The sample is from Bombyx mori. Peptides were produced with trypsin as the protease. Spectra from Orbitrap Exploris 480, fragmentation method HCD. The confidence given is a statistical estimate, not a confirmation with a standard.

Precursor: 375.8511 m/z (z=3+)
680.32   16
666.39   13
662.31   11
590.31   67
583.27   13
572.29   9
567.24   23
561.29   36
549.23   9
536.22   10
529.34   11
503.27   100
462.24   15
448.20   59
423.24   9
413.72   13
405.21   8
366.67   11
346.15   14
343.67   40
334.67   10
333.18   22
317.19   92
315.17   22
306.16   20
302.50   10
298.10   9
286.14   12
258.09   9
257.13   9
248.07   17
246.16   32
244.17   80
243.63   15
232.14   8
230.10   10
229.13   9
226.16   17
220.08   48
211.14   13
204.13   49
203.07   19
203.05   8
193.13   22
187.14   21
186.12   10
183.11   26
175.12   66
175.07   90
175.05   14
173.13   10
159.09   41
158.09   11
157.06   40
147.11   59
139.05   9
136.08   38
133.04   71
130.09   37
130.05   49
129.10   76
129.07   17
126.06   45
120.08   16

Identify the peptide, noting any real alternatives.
{"DSPC[Carbamidomethyl]HTALPK": "99%"}

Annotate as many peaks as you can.
- y1, 147.11
- y2, 244.17
- y5, 529.34
- y6, 666.39
- y7^2, 413.72
- y8^2, 462.24
- b2, 203.07
- y1-H2O, 129.10
- y1-NH3, 130.09
- y2-H2O, 226.16
- a2, 175.07
- immonium C(cam), 133.04